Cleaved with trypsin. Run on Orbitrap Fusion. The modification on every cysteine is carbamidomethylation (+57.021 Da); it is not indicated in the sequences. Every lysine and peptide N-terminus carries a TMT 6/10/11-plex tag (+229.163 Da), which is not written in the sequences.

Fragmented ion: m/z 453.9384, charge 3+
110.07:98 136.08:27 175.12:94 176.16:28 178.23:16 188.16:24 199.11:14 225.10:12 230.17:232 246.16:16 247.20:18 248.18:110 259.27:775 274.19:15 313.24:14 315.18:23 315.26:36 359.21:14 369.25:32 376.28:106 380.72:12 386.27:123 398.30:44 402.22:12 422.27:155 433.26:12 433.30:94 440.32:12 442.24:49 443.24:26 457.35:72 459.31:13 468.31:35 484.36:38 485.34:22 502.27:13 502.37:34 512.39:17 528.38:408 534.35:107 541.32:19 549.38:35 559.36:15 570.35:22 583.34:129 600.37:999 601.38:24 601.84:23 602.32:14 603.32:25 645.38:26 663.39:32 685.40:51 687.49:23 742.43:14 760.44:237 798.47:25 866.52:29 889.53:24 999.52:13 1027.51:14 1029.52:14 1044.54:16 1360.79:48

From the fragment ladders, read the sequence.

The precursor ion at m/z 453.9384 carries charge 3+, so its neutral mass is 1358.793 Da.

y ions: C-terminus first, starting mass water plus a proton (19.018):
y1 376.28: +357.26 = K(+229.16)
y2 433.30: +57.02 = G
y3 534.35: +101.05 = T
y4 663.39: +129.04 = E
y5 760.44: +97.05 = P
Last y ion to MH+: 599.36 = a stretch that the mass alone does not identify

b series, read from the N-terminus, beginning at a proton (1.007):
b1 386.27: +385.26 = R with the terminal +229.16
b2 485.34: +99.07 = V
b3 600.37: +115.03 = D

The matching sequence is RVDPETGK, which has a calculated mass of 1358.792 Da.

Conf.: 0.99
Labelled peaks:
intact tag: 230.17
y1: 376.28
y5 2+: 380.72
b1: 386.27
y2: 433.30
a2: 457.35
b2-NH3: 468.31
b2: 485.34
y3: 534.35
b3-NH3: 583.34
b3: 600.37
y4-H2O: 645.38
y4: 663.39
y5-H2O: 742.43
y5: 760.44